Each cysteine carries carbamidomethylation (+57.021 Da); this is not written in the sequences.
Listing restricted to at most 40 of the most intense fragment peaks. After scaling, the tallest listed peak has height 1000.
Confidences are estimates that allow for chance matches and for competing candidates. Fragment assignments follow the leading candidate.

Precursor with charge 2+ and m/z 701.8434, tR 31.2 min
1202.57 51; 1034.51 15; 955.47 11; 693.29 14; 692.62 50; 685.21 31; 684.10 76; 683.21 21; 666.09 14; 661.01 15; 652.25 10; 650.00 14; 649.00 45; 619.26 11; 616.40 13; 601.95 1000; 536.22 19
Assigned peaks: 601.95 (y12++), 1202.57 (y12)
Proposed peptides:
- SIPASDQLDASGNK | 0.60
Measured neutral mass: 1401.672 Da

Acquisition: The proteins had been digested by trypsin. MS/MS fragmentation: CID. Fragment tolerance: 0.5 m/z.